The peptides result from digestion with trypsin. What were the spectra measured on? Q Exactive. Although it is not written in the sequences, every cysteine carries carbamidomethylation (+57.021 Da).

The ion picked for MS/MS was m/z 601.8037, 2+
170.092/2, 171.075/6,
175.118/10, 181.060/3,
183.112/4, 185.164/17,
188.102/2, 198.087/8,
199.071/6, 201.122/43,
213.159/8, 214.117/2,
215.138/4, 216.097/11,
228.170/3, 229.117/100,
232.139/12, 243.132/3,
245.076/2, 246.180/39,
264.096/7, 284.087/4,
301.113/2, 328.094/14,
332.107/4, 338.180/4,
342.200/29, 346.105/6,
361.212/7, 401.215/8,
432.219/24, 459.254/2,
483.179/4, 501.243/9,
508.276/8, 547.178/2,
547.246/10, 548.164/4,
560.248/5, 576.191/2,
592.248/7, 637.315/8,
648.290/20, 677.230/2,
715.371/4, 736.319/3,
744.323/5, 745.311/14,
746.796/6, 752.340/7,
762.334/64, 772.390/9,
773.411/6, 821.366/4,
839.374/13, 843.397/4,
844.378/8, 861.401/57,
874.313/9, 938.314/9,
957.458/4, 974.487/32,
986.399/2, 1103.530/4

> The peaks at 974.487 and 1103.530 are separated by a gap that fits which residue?
That is a gap of 129.043, so it matches glutamate (E) (residue mass 129.043).

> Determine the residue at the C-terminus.
R, that is, arginine.

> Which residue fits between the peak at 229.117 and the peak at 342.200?
Difference 113.083, in line with leucine or isoleucine (L/I) (residue mass 113.084).

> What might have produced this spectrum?
  VEIVNTDAEGR - 99%

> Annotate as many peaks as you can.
[(175.118, "y1"), (232.139, "y2"), (432.219, "y4"), (547.246, "y5"), (648.290, "y6"), (762.334, "y7"), (861.401, "y8"), (974.487, "y9"), (1103.530, "y10"), (229.117, "b2"), (342.200, "b3"), (744.323, "y7-H2O"), (745.311, "y7-NH3"), (843.397, "y8-H2O"), (844.378, "y8-NH3"), (957.458, "y9-NH3"), (201.122, "a2"), (185.164, "internal IV-CO"), (188.102, "internal NT-CO"), (198.087, "internal NT-H2O"), (213.159, "internal IV"), (214.117, "internal VN"), (215.138, "internal EI-CO"), (216.097, "internal NT"), (243.132, "internal EI")]

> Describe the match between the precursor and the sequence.
Error -0.9 ppm vs. calculated m/z 601.8042.